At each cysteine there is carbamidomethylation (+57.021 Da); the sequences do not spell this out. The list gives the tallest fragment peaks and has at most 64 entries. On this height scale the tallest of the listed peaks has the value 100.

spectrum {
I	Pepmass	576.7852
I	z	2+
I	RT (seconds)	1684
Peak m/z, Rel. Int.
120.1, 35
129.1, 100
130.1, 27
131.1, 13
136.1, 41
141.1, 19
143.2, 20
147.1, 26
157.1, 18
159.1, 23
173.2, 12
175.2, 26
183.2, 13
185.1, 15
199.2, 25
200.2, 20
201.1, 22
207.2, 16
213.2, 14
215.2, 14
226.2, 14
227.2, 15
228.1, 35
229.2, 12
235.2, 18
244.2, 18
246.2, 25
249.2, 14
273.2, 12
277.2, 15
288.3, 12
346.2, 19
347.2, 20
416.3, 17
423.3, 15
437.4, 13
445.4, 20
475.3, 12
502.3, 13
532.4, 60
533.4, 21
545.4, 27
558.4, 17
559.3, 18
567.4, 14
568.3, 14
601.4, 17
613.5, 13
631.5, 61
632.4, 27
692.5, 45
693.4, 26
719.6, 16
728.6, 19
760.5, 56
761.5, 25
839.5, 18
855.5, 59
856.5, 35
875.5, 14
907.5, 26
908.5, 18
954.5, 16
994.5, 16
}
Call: TGSFEVSVNGR (prob. 0.99)
Mods: none
Intensity explained: 35%
Cleavages seen: 8 of 10
Precursor neutral mass: 1151.556 Da
Order taken from the database: T1-G2, N9-G10
Annotated peaks: {"120.1": "immonium F", "141.1": "b2-H2O", "159.1": "b2", "175.2": "y1", "215.2": "y2-NH3", "228.1": "b3-H2O", "246.2": "b3", "346.2": "y3", "445.4": "y4", "532.4": "y5", "533.4": "y5 13C", "631.5": "y6", "632.4": "y6 13C", "760.5": "y7", "761.5": "y7 13C", "907.5": "y8", "908.5": "y8 13C", "994.5": "y9"}

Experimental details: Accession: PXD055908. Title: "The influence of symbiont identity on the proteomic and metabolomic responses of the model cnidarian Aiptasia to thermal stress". Organism of origin: Exaiptasia diaphana. Experimental condition: material: host tissue fraction (symbionts removed). Protein digestion was performed with trypsin. Acquisition details: instrument Orbitrap Fusion Lumos, fragmentation HCD. MS2 resolution: low (0.5 m/z tolerance).